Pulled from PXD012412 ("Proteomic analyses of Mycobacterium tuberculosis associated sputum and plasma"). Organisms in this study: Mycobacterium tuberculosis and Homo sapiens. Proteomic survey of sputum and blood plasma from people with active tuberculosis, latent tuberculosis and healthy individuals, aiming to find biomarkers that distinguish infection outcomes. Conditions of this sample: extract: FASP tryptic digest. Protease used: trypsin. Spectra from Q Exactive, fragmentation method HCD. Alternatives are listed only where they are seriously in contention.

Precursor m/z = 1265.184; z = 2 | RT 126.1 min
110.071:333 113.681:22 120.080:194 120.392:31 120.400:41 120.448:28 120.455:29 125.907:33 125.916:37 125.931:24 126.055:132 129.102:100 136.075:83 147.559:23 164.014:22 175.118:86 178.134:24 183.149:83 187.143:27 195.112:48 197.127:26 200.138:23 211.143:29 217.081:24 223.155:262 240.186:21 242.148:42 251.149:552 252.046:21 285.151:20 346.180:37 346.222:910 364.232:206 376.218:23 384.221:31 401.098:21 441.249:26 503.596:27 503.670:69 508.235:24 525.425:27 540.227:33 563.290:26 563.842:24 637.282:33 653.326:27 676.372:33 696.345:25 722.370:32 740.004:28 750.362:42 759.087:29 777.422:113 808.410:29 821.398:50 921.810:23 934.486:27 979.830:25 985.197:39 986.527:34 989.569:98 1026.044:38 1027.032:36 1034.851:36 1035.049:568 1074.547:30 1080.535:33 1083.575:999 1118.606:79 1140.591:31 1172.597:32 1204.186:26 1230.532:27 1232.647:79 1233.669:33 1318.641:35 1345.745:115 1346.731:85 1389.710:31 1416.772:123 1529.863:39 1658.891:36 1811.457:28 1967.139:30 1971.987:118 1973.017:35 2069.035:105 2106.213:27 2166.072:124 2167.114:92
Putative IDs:
#1 HLLPPPSEELALNELVTLTCLAR	0.99
Mods: none
Elemental formula: C113H189N29O34S
Backbone bonds with an ion: 15 of 22
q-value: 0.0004
Precursor neutral mass: 2528.353 Da
Peptide ends: one end was not made by the enzyme
Residues the ladder does not order: H1-L2, P6-E8, L15-V16, T19-A22
What each peak is:
* 110.071 = imm(H)
* 175.118 = y(1)
* 183.149 = int LP-CO
* 195.112 = int PP
* 211.143 = int LP
* 217.081 = int SE
* 223.155 = a(2)
* 251.149 = b(2)
* 346.222 = b(3)-H2O
* 364.232 = b(3)
* 508.235 = int PPPSE
* 540.227 = int PPSEE
* 563.290 = y(5)
* 637.282 = int PPPSEE
* 676.372 = y(6)
* 777.422 = y(7)
* 986.527 = y(18)++
* 989.569 = y(9)
* 1026.044 = b(19)-NH3++
* 1035.049 = y(19)++
* 1074.547 = y(20)-H2O++
* 1083.575 = y(20)++
* 1118.606 = y(10)
* 1232.647 = y(11)
* 1345.745 = y(12)
* 1416.772 = y(13)
* 1529.863 = y(14)
* 1658.891 = y(15)
* 1971.987 = y(18)